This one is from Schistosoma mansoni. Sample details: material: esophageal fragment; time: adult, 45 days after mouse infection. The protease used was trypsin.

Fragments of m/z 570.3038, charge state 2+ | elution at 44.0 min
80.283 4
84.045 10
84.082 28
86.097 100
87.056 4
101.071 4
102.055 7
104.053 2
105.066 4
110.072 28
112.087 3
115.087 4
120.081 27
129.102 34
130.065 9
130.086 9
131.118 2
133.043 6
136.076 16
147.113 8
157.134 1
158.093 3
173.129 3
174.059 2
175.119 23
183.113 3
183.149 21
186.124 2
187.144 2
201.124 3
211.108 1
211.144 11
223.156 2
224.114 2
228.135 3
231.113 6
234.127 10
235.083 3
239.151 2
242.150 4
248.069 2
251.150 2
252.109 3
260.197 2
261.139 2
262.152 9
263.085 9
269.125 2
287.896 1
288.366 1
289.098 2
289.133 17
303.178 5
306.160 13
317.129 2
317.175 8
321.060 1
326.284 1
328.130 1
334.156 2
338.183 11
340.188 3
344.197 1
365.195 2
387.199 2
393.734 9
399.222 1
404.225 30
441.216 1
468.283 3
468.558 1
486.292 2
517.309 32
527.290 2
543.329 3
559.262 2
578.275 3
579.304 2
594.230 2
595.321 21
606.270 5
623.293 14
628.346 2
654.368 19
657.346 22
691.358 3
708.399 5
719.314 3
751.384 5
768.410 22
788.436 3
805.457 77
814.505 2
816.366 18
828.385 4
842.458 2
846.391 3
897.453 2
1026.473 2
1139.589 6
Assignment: [-17.0265]-QFINHITQR
Probability: 99%
Formula: C51H78N16O14; Share of listed intensity explained: 41%; Cleavages seen: 6 of 8; Observed mass: 1138.593 Da; Order not shown by the fragments: Q1-I3
Assignments: 175.119 y(1); 303.178 y(2); 404.225 y(3); 517.309 y(4); 654.368 y(5); 768.410 y(6); 623.293 b(5); 158.093 y(1)-NH3; 387.199 y(3)-NH3; 751.384 y(6)-NH3; 606.270 b(5)-NH3; 84.045 a(1); 231.113 a(2); 344.197 a(3); 1139.589 parent; 365.195 INH internal; 86.097 L/I immonium; 87.056 N immonium; 101.071 Q immonium; 110.072 H immonium; 112.087 R-NH3 immonium; 120.081 F immonium